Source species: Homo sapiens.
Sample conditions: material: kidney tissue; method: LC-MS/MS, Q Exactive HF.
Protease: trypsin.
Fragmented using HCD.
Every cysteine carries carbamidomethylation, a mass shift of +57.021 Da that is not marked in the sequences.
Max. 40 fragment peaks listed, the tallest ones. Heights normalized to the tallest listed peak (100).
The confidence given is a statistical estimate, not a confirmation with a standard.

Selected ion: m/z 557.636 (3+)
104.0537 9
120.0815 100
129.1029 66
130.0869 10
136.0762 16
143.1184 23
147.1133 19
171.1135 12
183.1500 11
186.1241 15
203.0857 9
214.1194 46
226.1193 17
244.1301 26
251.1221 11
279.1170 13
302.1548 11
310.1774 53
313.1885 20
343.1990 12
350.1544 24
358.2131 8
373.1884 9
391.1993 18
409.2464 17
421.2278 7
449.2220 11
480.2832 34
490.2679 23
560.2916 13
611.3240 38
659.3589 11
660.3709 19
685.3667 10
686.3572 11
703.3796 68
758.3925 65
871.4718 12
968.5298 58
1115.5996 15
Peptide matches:
1. (+43.01)-GLVDKFPLFMAVYK, probability 99%
Formula: C81H123N17O19S; Calculated mass: 1669.8902 Da; From protein: Glycerol-3-phosphate dehydrogenase [NAD(+)], cytoplasmic (GPD1, P21695); Residues: 314-327; Neutral mass: 1669.886 Da; Order taken from the database: G1-L2, D4-K5
Assigned peaks: 147.1133: y1+ | 310.1774: y2+ | 409.2464: y3+ | 480.2832: y4+ | 611.3240: y5+ | 758.3925: y6+ | 871.4718: y7+ | 968.5298: y8+ | 1115.5996: y9+ | 214.1194: b2+ | 313.1885: b3+ | 703.3796: b6+ | 129.1029: y1-H2O+ | 130.0869: y1-NH3+ | 685.3667: b6-H2O+ | 686.3572: b6-NH3+ | 186.1241: a2+ | 143.1184: AV-CO internal | 171.1135: AV internal | 203.0857: MA internal | 244.1301: DK internal | 251.1221: FM-CO internal | 279.1170: FM internal | 302.1548: MAV internal | 343.1990: VDK internal | 350.1544: FMA internal | 358.2131: FPL internal | 391.1993: DKF internal | 449.2220: FMAV internal | 490.2679: VDKF internal | 560.2916: PLFMA internal | 659.3589: PLFMAV internal | 104.0537: Imm-M | 120.0815: Imm-F | 136.0762: Imm-Y